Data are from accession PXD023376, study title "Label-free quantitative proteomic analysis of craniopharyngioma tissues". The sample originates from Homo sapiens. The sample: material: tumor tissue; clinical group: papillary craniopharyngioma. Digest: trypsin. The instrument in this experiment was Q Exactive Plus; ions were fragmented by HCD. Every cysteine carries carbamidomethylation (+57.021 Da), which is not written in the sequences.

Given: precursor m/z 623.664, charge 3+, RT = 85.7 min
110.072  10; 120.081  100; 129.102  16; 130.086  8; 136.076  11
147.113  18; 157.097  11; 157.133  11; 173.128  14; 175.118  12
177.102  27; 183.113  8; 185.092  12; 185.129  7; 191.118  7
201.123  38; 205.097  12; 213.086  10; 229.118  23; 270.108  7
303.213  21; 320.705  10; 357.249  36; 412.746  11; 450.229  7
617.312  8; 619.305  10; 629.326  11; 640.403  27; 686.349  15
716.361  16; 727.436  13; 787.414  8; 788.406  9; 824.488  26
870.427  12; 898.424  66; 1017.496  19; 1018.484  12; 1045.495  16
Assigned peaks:
* 120.081 = F immonium
* 129.102 = y1-H2O
* 130.086 = y1-NH3
* 147.113 = y1
* 157.097 = int(PS-CO)
* 185.092 = int(PS)
* 191.118 = b3-H2O 2+
* 213.086 = int(PD)
* 270.108 = int(GPD)
* 320.705 = y6 2+
* 357.249 = y3
* 412.746 = y8 2+
* 629.326 = b5
* 640.403 = y6
* 686.349 = b6
* 727.436 = y7
* 824.488 = y8
* 870.427 = a8
* 898.424 = b8
* 1017.496 = a9
* 1045.495 = b9
Possible sequences:
1) LRETEGPDFPSPSVPLK: 99%
Mods: none; Bond coverage: 8 of 16; Protein: Synaptotagmin-like protein 1 (SYTL1, Q8IYJ3); Location: 149-165; Protein's organism: Homo sapiens; Residues whose order the peaks leave open: L1-E5, P7-D8, P12-V14, P15-L16